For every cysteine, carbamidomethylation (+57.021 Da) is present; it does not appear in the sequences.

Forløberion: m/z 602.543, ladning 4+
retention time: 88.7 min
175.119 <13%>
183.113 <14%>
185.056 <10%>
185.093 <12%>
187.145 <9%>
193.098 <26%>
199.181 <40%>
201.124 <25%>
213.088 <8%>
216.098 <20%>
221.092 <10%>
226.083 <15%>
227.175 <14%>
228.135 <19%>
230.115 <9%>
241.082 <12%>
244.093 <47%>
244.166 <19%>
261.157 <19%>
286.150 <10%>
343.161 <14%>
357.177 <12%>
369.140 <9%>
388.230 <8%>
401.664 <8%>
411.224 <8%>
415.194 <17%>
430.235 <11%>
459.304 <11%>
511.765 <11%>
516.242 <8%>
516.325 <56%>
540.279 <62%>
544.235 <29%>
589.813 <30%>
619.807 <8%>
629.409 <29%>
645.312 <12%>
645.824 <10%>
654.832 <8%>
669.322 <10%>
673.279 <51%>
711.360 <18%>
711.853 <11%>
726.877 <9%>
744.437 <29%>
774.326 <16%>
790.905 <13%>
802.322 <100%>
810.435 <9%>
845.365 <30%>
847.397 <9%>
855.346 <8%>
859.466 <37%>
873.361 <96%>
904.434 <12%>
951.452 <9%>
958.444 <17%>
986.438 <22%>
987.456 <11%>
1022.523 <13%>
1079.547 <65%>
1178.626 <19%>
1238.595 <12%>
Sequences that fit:
1) REEEEEALNEVGYDDLGGVRK, secure, 99%
PTMs: none; Chemical formula: C100H159N29O40; Calculated monoisotopic mass: 2406.1299 Da; Bonds covered: 15 of 20; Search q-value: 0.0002; Protein match: Transitional endoplasmic reticulum ATPase homolog 2 (cdc-48.2, P54812); Observed mass: 2406.143 Da; Order taken from the database: R1-E2, N9-E10, G18-K21
Peak annotations:
175.119 <13%> [?]
183.113 <14%> [?]
185.056 <10%> [?]
185.093 <12%> [?]
187.145 <9%> [?]
193.098 <26%> [GY-CO internal]
199.181 <40%> [?]
201.124 <25%> [?]
213.088 <8%> [?]
216.098 <20%> [NE-CO internal]
221.092 <10%> [GY internal]
226.083 <15%> [NE-H2O internal]
227.175 <14%> [?]
228.135 <19%> [LN internal]
230.115 <9%> [?]
241.082 <12%> [?]
244.093 <47%> [NE internal]
244.166 <19%> [?]
261.157 <19%> [?]
286.150 <10%> [b2]
343.161 <14%> [NEV internal]
357.177 <12%> [LNE internal]
369.140 <9%> [?]
388.230 <8%> [?]
401.664 <8%> [b6(2+)]
411.224 <8%> [?]
415.194 <17%> [b3]
430.235 <11%> [y8(2+)]
459.304 <11%> [y4]
511.765 <11%> [y9(2+)]
516.242 <8%> [a4]
516.325 <56%> [y5]
540.279 <62%> [y10(2+)]
544.235 <29%> [b4]
589.813 <30%> [y11(2+)]
619.807 <8%> [?]
629.409 <29%> [y6]
645.312 <12%> [?]
645.824 <10%> [y12-NH3(2+)]
654.832 <8%> [?]
669.322 <10%> [?]
673.279 <51%> [b5]
711.360 <18%> [y13(2+)]
711.853 <11%> [?]
726.877 <9%> [?]
744.437 <29%> [y7]
774.326 <16%> [a6]
790.905 <13%> [?]
802.322 <100%> [b6]
810.435 <9%> [?]
845.365 <30%> [a7]
847.397 <9%> [?]
855.346 <8%> [b7-H2O]
859.466 <37%> [y8]
873.361 <96%> [b7]
904.434 <12%> [?]
951.452 <9%> [?]
958.444 <17%> [a8]
986.438 <22%> [b8]
987.456 <11%> [?]
1022.523 <13%> [y9]
1079.547 <65%> [y10]
1178.626 <19%> [y11]
1238.595 <12%> [?]

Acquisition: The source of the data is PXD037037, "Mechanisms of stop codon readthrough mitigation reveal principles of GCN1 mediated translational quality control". Species in the dataset: Caenorhabditis elegans and Homo sapiens. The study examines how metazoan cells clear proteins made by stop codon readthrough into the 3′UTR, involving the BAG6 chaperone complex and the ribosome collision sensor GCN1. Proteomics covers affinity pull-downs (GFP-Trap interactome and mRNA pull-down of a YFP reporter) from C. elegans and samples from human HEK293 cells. The protease used was trypsin. These are HCD spectra acquired on Q Exactive HF.